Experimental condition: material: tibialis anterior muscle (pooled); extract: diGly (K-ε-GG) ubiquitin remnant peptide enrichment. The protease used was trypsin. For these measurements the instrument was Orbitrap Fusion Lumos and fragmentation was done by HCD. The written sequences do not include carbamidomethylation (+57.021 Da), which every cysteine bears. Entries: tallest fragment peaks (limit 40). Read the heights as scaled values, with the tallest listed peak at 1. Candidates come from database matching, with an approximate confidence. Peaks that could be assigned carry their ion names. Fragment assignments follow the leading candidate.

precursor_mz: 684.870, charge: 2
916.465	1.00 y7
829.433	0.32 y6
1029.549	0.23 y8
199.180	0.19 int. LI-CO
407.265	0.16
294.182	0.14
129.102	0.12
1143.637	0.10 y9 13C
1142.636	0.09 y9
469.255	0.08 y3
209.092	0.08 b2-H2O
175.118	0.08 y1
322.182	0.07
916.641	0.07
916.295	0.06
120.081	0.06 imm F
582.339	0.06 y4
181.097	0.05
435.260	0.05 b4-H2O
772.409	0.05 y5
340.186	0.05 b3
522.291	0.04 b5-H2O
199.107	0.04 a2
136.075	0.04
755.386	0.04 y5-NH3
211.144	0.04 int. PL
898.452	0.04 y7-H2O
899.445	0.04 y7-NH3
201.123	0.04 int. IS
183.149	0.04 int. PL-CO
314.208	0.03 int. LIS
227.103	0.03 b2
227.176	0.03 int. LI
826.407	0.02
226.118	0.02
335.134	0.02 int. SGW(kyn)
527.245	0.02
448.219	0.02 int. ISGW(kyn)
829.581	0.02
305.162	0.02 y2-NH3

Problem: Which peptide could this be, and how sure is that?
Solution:
1. EPLISGW(kyn)LFFR (confidence 0.90)

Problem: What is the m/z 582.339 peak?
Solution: For m/z 582.339, the assignment is y4: the last 4 residues (LFFR), charge 1+.

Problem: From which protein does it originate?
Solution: Sarcoplasmic/endoplasmic reticulum calcium ATPase 1 (Atp2a1, Q8R429), residues 826 to 836; it is shared, with other genes numbering 1.

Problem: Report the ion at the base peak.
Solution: The peak at m/z 916.465 comes from y7, that is, the last 7 residues (SGWLFFR), charge 1+.